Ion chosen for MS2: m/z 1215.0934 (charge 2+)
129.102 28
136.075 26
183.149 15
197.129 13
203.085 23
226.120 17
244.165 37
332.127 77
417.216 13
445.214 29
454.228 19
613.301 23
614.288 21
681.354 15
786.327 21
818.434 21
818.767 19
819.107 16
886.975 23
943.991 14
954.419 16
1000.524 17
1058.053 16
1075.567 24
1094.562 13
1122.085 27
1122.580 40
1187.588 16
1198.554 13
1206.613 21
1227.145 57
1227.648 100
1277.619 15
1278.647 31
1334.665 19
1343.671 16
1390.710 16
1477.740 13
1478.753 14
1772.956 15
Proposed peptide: ELADLEDILSAAAADSGINGQAER, 45%; else ESSPVHTPHGTVHVKTSFMHGR at M+1, 20%
Fragment assignments (first sequence): nothing assigned

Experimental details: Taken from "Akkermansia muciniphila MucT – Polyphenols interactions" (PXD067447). Biological source: Akkermansia muciniphila ATCC BAA-835. Conditions of this sample: strain: MucT (ATCC BAA-835); material: cells; medium: basal medium; treatment: vehicle control; time: 21 h. Proteins were proteolysed with trypsin. Spectra were recorded on Orbitrap Exploris 480 using HCD fragmentation.